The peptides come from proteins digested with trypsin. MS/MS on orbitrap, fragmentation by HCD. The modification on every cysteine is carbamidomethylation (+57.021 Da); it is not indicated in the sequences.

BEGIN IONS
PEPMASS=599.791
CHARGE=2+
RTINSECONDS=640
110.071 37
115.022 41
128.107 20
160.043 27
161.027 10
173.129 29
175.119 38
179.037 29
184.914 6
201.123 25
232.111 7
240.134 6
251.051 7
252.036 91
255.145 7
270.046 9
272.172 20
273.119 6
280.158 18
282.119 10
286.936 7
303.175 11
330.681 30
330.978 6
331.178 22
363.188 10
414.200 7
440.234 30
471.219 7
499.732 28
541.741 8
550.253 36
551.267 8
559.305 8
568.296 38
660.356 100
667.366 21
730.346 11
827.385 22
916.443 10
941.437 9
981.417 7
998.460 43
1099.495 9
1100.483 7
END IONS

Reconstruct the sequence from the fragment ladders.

Charge 2+ and m/z 599.791 put the neutral mass of the precursor at 1197.567 Da.

y-ion ladder, read starting at the C-terminus, from H2O plus a proton (19.018):
y1 175.119: +156.101 = R
y2 303.175: +128.056 = Q
y3 440.234: +137.059 = H
y4 568.296: +128.062 = Q
y5 667.366: +99.070 = V
y6 827.385: +160.019 = C(+57.02)
y7 941.437: +114.052 = N
y8 998.460: +57.023 = G
y9 1099.495: +101.035 = T
End of the y ladder to MH+: 99.08 = V

The matching peptide is VTGNCVQHQR; 1197.567 Da is its calculated mass.

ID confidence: 99%
Fragment assignments: 998.460: y8 | 175.119: y1 | 568.296: y4 | 110.071: imm H | 550.253: y9²⁺ | 440.234: y3 | 173.129: a2 | 499.732: y8²⁺ | 201.123: b2 | 827.385: y6 | 667.366: y5 | 303.175: y2 | 1099.495: y9 | 941.437: y7 | 551.267: y4-NH3 | 541.741: y9-NH3²⁺ | 471.219: y7²⁺ | 981.417: y8-NH3 | 414.200: y6²⁺ | 240.134: b3-H2O | 273.119: internal-TGN